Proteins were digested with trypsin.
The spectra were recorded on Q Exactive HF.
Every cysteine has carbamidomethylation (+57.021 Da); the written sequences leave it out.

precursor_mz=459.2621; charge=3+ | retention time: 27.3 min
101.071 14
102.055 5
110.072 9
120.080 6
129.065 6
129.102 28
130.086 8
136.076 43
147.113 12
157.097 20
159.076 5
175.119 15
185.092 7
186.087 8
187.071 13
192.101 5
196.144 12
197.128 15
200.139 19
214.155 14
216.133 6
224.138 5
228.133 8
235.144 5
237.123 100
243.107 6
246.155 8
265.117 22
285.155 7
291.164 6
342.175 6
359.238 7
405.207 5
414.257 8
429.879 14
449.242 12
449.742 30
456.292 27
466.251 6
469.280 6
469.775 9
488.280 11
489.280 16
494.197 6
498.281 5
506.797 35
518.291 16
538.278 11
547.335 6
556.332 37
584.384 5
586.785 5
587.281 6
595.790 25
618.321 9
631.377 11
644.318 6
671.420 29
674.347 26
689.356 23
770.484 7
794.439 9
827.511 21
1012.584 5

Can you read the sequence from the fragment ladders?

Precursor at m/z 459.2621 and 3+, hence neutral mass 1374.764 Da.

y series, C-terminal residue first, counted from water plus a proton (19.018):
y1 175.119: +156.101 = R
y2 246.155: +71.036 = A
y3 359.238: +113.083 = L/I
y4 456.292: +97.054 = P
y5 584.384: +128.092 = K
y6 671.420: +87.036 = S
y7 770.484: +99.064 = V
y8 827.511: +57.027 = G
y10 1012.584: +185.073 = a gap that may be A + N, or G + Q (this step gives no order)
From the last y ion up to MH+: 363.19 = unidentified residues

Together the steps give {363.19}{185.073}GVSKPLAR, with each open stretch written as its mass. Each L may be isoleucine.

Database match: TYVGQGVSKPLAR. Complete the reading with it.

- TYV: calculated 363.179, observed 363.19
- GQ: calculated 185.080, observed 185.073
Calculated mass 1374.762 Da; observed 1374.764 Da.

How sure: firm
Ion assignments: a2+ at 237.12, Imm-Y at 136.08, y11++ at 556.33, y10++ at 506.80, y6+ at 671.42, internal VG-CO at 129.10, y4+ at 456.29, b2+ at 265.12, y8+ at 827.51, internal VG at 157.10, y1+ at 175.12, Imm-Q at 101.07, y9-NH3++ at 469.78, y8++ at 414.26, internal GQ at 186.09, y2+ at 246.16, y3+ at 359.24, y7+ at 770.48, internal VGQ at 285.16, internal SK at 216.13, internal GQG at 243.11, y9-H2O++ at 469.28, internal VGQG at 342.18, y10-NH3++ at 498.28, y10+ at 1012.58, y5+ at 584.38